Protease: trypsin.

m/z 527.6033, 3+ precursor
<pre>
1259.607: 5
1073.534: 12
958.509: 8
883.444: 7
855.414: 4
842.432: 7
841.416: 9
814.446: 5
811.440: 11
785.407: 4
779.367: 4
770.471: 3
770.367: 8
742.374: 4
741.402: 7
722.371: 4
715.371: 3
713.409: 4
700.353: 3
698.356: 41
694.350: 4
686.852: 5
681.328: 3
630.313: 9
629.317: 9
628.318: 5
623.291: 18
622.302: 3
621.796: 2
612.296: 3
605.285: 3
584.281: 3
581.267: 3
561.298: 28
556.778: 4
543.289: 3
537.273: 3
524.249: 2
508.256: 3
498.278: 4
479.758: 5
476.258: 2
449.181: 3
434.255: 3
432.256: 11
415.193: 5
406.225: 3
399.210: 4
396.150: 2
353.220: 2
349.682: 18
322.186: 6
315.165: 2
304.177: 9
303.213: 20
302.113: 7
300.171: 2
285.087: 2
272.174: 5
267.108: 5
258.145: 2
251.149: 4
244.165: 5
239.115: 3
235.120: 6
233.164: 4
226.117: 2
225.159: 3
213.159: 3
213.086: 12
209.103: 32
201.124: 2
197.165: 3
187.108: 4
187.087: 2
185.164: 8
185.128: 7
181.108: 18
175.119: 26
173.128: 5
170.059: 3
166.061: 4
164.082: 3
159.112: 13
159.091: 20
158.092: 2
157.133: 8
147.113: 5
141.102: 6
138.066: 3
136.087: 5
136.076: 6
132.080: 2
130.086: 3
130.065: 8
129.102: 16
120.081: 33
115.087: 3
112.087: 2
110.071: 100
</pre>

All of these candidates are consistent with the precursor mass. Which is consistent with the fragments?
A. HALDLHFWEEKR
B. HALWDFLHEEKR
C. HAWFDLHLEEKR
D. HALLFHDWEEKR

Which one? B, HALWDFLHEEKR. Compare the matched b and y ions: 10 for A, 21 for B, 10 for C and 10 for D.

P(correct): 0.99
Labelled peaks: 175.12 (y1 +R) | 303.21 (y2 +K) | 432.26 (y3 +E) | 561.30 (y4 +E) | 698.36 (y5 +H) | 349.68 (y5 2+) | 811.44 (y6 +L) | 406.23 (y6 2+) | 958.51 (y7 +F) | 479.76 (y7 2+) | 1073.53 (y8 +D) | 537.27 (y8 2+) | 1259.61 (y9 +W) | 630.31 (y9 2+) | 686.85 (y10 2+ +L) | 722.37 (y11 2+ +A) | 209.10 (b2 +HA) | 322.19 (b3 +L) | 623.29 (b5 +WD) | 770.37 (b6 +F) | 883.44 (b7 +L) | 158.09 (y1-NH3) | 543.29 (y4-H2O) | 681.33 (y5-NH3) | 621.80 (y9-NH3 2+) | 304.18 (b3-H2O) | 605.29 (b5-H2O) | 181.11 (a2) | 157.13 (int(AL-CO)) | 185.13 (int(AL)) | 239.12 (int(HE-CO)) | 251.15 (int(LH)) | 258.15 (int(EK)) | 267.11 (int(HE)) | 272.17 (int(LW-CO)) | 300.17 (int(LW)) | 302.11 (int(WD)) | 396.15 (int(HEE)) | 449.18 (int(WDF)) | 524.25 (int(HEEK)) | 110.07 (imm H) | 112.09 (imm R-NH3) | 120.08 (imm F) | 159.09 (imm W) | 622.30 (y9-NH3 2+ 13C)